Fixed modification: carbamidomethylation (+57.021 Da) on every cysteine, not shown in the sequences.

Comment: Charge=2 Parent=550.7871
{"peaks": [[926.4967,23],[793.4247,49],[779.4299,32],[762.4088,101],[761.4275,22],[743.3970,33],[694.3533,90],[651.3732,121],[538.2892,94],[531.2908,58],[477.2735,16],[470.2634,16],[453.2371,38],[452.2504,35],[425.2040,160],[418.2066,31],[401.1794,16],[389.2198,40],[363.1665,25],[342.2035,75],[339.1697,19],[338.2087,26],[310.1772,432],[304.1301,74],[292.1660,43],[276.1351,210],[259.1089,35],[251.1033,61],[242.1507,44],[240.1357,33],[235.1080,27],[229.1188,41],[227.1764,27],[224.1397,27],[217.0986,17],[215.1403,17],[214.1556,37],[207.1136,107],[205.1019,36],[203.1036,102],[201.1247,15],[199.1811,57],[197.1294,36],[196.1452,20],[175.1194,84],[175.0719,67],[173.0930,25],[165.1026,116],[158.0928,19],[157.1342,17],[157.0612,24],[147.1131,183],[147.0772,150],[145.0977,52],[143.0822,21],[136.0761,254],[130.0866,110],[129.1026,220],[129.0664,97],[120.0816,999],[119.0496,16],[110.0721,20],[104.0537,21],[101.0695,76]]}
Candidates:
#1 SSFQLIDYK (secure)
Modified residues: none; Chemical formula: C51H77N11O16; Theoretical neutral mass: 1099.5550 Da; Bond coverage: 7 of 8; From protein: Uncharacterized protein (FUT82_04710, A0A0B7GT66)
Fragment ions:
  120.0816 imm(F)
  310.1772 y2+
  136.0761 imm(Y)
  129.1026 y1-H2O+
  276.1351 int(FQ)
  147.1131 y1+
  425.2040 y3+
  147.0772 a2+
  651.3732 y5+
  130.0866 y1-NH3+
  207.1136 int(SF-CO)
  762.4088 y6-NH3+
  538.2892 y4+
  342.2035 int(LID)
  304.1301 b3-H2O+
  175.0719 b2+
  199.1811 int(LI-CO)
  242.1507 int(QL)
  292.1660 y2-H2O+
  229.1188 int(ID)
  389.2198 int(FQL)
  214.1556 int(QL-CO)
  779.4299 y6+
  227.1764 int(LI)
  235.1080 int(SF)
  363.1665 int(SFQ)
  157.0612 b2-H2O+
  926.4967 y7+
  761.4275 y6-H2O+
  217.0986 int(SF-H2O)
  470.2634 int(QLID)
  201.1247 int(ID-CO)
Another precursor seems to contribute: TAIEKEAIVYLQDR, 3+, precursor 550.30. Ions: b2+ 173.0930, y1+ 175.1194, y3+ 418.2066, y4+ 531.2908, y5+ 694.3533, b7+ 743.3970, y6+ 793.4247

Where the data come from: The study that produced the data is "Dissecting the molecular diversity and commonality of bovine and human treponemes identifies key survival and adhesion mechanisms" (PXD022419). Protease: trypsin. Spectra from Q Exactive.